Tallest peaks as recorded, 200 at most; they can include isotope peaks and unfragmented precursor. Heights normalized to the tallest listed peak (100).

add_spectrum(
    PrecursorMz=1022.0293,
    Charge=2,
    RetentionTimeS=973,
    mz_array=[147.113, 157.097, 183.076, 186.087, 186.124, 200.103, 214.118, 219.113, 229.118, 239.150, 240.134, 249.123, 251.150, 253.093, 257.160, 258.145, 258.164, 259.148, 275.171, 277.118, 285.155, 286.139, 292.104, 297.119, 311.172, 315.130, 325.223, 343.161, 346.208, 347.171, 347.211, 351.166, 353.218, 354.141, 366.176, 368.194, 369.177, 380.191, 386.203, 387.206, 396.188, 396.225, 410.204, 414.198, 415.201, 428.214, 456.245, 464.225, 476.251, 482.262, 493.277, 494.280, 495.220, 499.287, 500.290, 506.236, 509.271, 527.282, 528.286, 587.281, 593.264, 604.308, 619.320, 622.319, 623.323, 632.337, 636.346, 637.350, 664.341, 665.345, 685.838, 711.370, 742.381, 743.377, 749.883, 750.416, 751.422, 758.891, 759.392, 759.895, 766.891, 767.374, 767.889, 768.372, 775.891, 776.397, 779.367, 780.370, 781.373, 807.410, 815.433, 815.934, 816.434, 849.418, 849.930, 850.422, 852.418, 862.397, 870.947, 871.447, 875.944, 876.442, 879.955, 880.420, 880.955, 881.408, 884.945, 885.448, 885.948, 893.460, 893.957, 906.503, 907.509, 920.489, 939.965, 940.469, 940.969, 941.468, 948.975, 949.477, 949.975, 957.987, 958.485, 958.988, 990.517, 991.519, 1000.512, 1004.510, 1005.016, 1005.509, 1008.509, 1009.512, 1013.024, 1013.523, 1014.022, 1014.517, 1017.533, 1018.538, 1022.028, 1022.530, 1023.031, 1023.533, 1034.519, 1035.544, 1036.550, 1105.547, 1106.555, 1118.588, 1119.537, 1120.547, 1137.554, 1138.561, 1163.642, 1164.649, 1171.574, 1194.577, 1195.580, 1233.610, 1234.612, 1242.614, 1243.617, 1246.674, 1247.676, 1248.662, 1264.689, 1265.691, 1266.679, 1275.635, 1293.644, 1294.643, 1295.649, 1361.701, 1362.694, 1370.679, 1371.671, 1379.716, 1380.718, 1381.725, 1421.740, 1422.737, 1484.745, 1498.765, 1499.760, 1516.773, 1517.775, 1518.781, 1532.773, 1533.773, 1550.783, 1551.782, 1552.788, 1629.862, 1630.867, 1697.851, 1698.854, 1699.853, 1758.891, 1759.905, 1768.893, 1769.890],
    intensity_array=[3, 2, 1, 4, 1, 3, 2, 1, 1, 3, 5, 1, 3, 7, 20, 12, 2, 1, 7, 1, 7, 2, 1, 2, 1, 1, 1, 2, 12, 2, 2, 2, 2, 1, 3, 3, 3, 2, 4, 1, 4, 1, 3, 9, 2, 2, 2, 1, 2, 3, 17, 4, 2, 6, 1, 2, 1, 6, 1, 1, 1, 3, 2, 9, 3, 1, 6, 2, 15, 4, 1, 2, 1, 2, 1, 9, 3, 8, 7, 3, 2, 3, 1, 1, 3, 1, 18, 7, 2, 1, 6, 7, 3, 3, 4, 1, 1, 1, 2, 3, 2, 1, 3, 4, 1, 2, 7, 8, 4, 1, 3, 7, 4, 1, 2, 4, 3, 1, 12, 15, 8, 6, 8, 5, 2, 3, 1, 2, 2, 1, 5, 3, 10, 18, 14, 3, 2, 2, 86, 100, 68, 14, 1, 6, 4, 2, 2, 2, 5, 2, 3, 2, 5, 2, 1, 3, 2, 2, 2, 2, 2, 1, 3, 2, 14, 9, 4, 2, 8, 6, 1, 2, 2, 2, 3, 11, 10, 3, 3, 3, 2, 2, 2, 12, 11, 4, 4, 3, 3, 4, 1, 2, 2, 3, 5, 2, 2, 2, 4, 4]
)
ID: AGGVELHDTKEGVKEFAQK, almost certain
PTMs: none | Formula: C89H143N25O30 | Matched intensity: 87% | Bonds covered: 16 of 18 | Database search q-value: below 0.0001 | Organism: Aliivibrio salmonicida | Residues whose order the peaks leave open: A1-G3
Fragment assignments: y1 = 147.113, int(GV) = 157.097, b3 = 186.087, int(AQ) = 200.103, int(GGV) = 214.118, int(FA) = 219.113, int(VE) = 229.118, int(EF-28) = 249.123, int(LH) = 251.150, int(HD) = 253.093, y2-18 = 257.160, y2-17 = 258.145, y2-18 M+1 = 258.164, y2-17 M+1 = 259.148, y2 = 275.171, int(EF) = 277.118, b4 = 285.155, int(GVE) = 286.139, int(GGVE) = 343.161, y3 = 346.208, int(FAQ) = 347.171, y3 M+1 = 347.211, int(HDT) = 354.141, int(LHD) = 366.176, int(ELH) = 380.191, a5 = 386.203, a5 M+1 = 387.206, b5-18 = 396.188, b5 = 414.198, b5 M+1 = 415.201, y4-17 = 476.251, y4 = 493.277, y4 M+1 = 494.280, int(ELHD) = 495.220, a6 = 499.287, a6 M+1 = 500.290, b6-18 = 509.271, b6 = 527.282, b6 M+1 = 528.286, y5-18 = 604.308, y5 = 622.319, y5 M+1 = 623.323, a7 = 636.346, a7 M+1 = 637.350, b7 = 664.341, b7 M+1 = 665.345, b14(2+) = 711.370, y13-18(2+) = 749.883, y6 = 750.416, y6 M+1 = 751.422, y13(2+) = 758.891, y13(2+) M+1 = 759.392, y13(2+) M+2 = 759.895, b15-18(2+) = 766.891, b15-17(2+) = 767.374, b15(2+) = 775.891, b15(2+) M+1 = 776.397, b8 = 779.367, b8 M+1 = 780.370, b8 M+2 = 781.373, y14(2+) = 815.433, y14(2+) M+1 = 815.934, y14(2+) M+2 = 816.434, a9 = 852.418, b9-18 = 862.397, y15-18(2+) = 870.947, y15-17(2+) = 871.447, b17-18(2+) = 875.944, b17-18(2+) M+1 = 876.442, y15(2+) = 879.955, b9 = 880.420, b17(2+) = 884.945, b17(2+) M+1 = 885.448, b17(2+) M+2 = 885.948, y8 = 906.503, y8 M+1 = 907.509, y16-18(2+) = 920.489, b18-18(2+) = 939.965, b18-17(2+) = 940.469, b18-17(2+) M+1 = 940.969, b18-17(2+) M+2 = 941.468, b18(2+) = 948.975, b18(2+) M+1 = 949.477, b18(2+) M+2 = 949.975, b10 = 1008.509, b10 M+1 = 1009.512, precursor-18(2+) = 1013.024, precursor-17(2+) = 1013.523, precursor-17(2+) M+1 = 1014.022, precursor-17(2+) M+2 = 1014.517, y9-18 = 1017.533, y9-18 M+1 = 1018.538, precursor(2+) = 1022.028, precursor(2+) M+1 = 1022.530, precursor(2+) M+2 = 1023.031, precursor(2+) M+3 = 1023.533, y9 = 1035.544, y9 M+1 = 1036.550, b11-18 = 1119.537, b11-18 M+1 = 1120.547, b11 = 1137.554, b11 M+1 = 1138.561, y10 = 1163.642, y10 M+1 = 1164.649, b12 = 1194.577, b12 M+1 = 1195.580, y11-18 = 1246.674, y11 = 1264.689, y11 M+1 = 1265.691, b13-18 = 1275.635, b13 = 1293.644, b13 M+1 = 1294.643, b13 M+2 = 1295.649, y12-18 = 1361.701, y12-17 = 1362.694, y12 = 1379.716, y12 M+1 = 1380.718, y12 M+2 = 1381.725, b14 = 1421.740, b14 M+1 = 1422.737, y13-18 = 1498.765, y13-18 M+1 = 1499.760, y13 = 1516.773, y13 M+1 = 1517.775, y13 M+2 = 1518.781, b15-18 = 1532.773, b15-18 M+1 = 1533.773, b15 = 1550.783, b15 M+1 = 1551.782, b15 M+2 = 1552.788, y14 = 1629.862, y14 M+1 = 1630.867, b16 = 1697.851, b16 M+1 = 1698.854, b16 M+2 = 1699.853, y15 = 1758.891, y15 M+1 = 1759.905, b17 = 1768.893, b17 M+1 = 1769.890

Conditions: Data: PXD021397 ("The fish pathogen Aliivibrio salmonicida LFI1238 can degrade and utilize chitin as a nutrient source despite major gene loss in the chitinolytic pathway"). Derived from Aliivibrio salmonicida LFI1238. The sample: strain: LFI1238; medium: minimal medium with 1% beta-chitin as sole carbon source; time: mid-exponential phase. Peptides were generated by digestion with trypsin. Instrument and fragmentation method: Q Exactive, HCD.